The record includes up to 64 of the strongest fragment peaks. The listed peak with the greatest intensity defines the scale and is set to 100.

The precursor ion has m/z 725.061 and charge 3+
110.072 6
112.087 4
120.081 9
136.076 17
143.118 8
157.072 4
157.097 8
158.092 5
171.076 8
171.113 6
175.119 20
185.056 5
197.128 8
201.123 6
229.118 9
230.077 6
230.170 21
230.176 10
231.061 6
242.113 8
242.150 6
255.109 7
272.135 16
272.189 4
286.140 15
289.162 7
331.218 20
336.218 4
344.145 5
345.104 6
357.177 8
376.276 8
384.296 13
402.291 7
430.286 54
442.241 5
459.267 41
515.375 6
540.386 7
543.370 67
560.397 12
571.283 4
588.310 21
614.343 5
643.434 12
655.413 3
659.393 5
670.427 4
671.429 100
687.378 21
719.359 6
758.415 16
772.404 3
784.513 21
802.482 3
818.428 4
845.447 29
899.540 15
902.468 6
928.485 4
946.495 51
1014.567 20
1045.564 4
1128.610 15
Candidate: (+229.16)-TVLQIDDNVTSAVEGINR (99%)
Mods: a TMT 6/10/11-plex tag on the N-terminus
Formula: C89[13C]4H158N25[15N]O33
Explained intensity: 79%
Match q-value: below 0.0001
Organism: Homo sapiens
Stretches of unproven order: G15-I16
Peak assignments:
- 112.09: immonium R-NH3
- 143.12: int(AV-CO)
- 158.09: y1-NH3+
- 171.11: int(AV)
- 175.12: y1+
- 201.12: int(VT)
- 229.12: int(ID)
- 230.08: int(DN)
- 230.17: tag ion
- 231.06: int(DD)
- 242.15: int(LQ)
- 272.14: y2-NH3+
- 286.14: int(VEG)
- 289.16: y2+
- 331.22: b1+
- 344.15: int(IDD)
- 345.10: int(DDN)
- 357.18: int(QID)
- 402.29: a2+
- 430.29: b2+
- 442.24: y4-NH3+
- 459.27: y4+
- 515.38: a3+
- 543.37: b3+
- 571.28: y5-NH3+
- 588.31: y5+
- 643.43: a4+
- 671.43: b4+
- 687.38: y6+
- 758.42: y7+
- 784.51: b5+
- 845.45: y8+
- 899.54: b6+
- 928.49: y9-H2O+
- 946.50: y9+
- 1014.57: b7+
- 1045.56: y10+
- 1128.61: b8+

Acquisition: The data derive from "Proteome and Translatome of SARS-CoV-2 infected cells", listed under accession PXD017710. Sampled organism(s): Homo sapiens. Human cells were infected with SARS-CoV-2 and their proteome and translatome were profiled at 2, 6, 10 and 24 hours after infection. Samples were multiplexed with TMT labelling, with a bridge channel of control sample, and the pooled multiplex was fractionated by high-pH reversed-phase chromatography. Conditions of this sample: run type: fraction series; material: cells; fraction: 3. Protease used: trypsin. The instrument in this experiment was Q Exactive HF; ions were fragmented by HCD.